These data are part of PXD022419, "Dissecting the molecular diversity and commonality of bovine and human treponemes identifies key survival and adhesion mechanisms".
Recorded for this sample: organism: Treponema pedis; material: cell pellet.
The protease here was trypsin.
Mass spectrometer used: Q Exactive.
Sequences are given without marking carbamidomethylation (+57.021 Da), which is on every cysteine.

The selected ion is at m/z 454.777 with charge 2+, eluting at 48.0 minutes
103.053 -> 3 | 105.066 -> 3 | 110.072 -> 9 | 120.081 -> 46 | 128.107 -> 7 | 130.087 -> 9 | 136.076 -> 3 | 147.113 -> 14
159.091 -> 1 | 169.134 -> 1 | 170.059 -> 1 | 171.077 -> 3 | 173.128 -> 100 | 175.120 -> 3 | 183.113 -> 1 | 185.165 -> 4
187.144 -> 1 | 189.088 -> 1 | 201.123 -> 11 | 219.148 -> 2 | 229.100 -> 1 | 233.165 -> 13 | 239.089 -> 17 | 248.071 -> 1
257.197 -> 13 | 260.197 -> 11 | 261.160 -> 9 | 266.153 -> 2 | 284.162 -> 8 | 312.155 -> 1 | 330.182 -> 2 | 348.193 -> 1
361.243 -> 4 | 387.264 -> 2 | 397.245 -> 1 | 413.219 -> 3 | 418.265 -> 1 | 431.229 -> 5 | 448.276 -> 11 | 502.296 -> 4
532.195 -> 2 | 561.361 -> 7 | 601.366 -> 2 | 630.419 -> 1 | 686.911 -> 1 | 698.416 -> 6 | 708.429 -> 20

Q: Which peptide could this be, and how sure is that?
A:
* SLFLSTLK, 0.99

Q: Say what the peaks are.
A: a2 = 173.128, immonium F = 120.081, y6 = 708.429, y1 = 147.113, internal-LF-CO = 233.165, y4 = 448.276, b2 = 201.123, y2 = 260.197, y1-NH3 = 130.087, internal-LF = 261.160, y5 = 561.361, y3 = 361.243, internal-ST-H2O = 171.077, b3-H2O = 330.182, b3 = 348.193, internal-ST = 189.088, b2-H2O = 183.113

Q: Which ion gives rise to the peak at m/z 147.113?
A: That peak, m/z 147.113, is y1: the last residue (K), charge 1+.